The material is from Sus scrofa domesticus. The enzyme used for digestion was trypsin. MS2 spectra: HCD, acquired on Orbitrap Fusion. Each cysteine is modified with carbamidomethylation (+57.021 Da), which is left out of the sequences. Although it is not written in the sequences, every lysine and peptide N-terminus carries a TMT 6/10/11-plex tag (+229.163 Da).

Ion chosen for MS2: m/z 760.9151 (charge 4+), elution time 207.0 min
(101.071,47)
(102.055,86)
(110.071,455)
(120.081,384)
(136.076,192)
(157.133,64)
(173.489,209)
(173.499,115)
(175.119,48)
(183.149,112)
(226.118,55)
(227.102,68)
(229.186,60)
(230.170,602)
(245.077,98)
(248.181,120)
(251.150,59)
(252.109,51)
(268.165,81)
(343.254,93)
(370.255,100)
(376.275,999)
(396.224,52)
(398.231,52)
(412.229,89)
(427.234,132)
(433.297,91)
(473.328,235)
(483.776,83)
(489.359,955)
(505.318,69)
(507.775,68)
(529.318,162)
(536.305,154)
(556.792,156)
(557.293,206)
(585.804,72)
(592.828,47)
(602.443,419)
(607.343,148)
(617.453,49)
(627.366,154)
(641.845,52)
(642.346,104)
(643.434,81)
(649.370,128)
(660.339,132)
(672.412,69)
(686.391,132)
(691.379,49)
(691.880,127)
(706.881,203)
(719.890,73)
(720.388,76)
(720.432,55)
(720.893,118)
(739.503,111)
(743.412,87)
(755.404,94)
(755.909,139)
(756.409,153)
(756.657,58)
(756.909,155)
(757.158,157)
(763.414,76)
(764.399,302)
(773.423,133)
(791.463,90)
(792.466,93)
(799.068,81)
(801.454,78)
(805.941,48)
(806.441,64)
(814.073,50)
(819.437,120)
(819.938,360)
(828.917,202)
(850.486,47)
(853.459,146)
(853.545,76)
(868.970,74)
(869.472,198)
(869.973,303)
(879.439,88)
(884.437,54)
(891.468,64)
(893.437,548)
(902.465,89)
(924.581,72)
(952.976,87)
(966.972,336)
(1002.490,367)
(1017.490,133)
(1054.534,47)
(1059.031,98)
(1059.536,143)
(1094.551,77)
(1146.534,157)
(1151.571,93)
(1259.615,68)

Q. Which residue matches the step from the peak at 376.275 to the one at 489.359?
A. That is a gap of 113.084, so it matches leucine or isoleucine (L/I) (residue mass 113.084).

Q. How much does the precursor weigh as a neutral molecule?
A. 3039.631 Da; that is (m/z − 1.00728) times 4.

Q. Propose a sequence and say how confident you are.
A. {"LADVDRDGLLDDEEFALANHLIK": "firm, 99%"}

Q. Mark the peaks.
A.
imm(E): 102.055
imm(H): 110.071
imm(F): 120.081
cleaved tag: 230.170
int DE: 245.077
int HL: 251.150
int NH: 252.109
b1: 343.254
y4++: 370.255
y1: 376.275
y2: 489.359
b7++: 507.775
b3: 529.318
b9++: 592.828
y3: 602.443
b10++: 649.370
b11++: 706.881
y4: 739.503
b5: 743.412
precursor-H2O++++: 756.409
precursor-NH3++++: 756.657
precursor-NH3++++ isotope: 756.909
precursor-NH3++++ 2nd isotope: 757.158
b12++: 764.399
y12-H2O++: 805.941
y12-H2O++ isotope: 806.441
b13++: 828.917
y5: 853.545
b14-H2O++: 884.437
b14++: 893.437
y6: 924.581
b15++: 966.972
b16++: 1002.490
b8-NH3: 1054.534
b17++: 1059.031
b17++ isotope: 1059.536
b18++: 1094.551
b19++: 1151.571
Probably mixed in: VSPNPELLSLLQNSEGK (3+), giving y2 433.297, b4 627.366, y5 763.414, b6 853.459, y6 891.468